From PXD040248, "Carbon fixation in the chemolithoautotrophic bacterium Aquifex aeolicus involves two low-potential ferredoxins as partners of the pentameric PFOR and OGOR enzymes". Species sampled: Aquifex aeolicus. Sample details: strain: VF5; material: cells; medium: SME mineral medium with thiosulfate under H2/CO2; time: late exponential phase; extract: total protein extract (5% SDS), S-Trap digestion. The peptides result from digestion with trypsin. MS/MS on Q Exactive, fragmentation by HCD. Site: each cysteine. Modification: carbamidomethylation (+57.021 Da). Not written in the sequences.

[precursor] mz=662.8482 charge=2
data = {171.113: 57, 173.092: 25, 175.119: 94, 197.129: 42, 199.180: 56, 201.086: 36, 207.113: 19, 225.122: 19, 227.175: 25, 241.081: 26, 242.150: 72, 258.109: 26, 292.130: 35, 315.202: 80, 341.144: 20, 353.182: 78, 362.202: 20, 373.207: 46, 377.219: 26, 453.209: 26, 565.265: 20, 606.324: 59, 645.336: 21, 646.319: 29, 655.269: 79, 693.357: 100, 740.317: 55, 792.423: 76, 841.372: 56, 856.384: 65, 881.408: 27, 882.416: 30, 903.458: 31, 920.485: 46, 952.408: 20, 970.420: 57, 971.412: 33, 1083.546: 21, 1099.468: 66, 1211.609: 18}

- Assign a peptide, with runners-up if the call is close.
  LGAYQVSPFSQK (confidence 0.99)

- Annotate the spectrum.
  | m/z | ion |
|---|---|
| 693.36 | y6 |
| 792.42 | y7 |
| 242.15 | b3 |
| 606.32 | y5 |
| 171.11 | b2 |
| 920.49 | y8 |
| 292.13 | internal-GAY |
| 903.46 | y8-NH3 |
| 1083.55 | y9 |
| 362.20 | y3 |
| 1211.61 | y11 |

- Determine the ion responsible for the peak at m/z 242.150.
  The annotation at m/z 242.150 is b3, which stands for the first 3 residues (LGA), charge 1+.

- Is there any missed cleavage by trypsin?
  Missed sites: 0.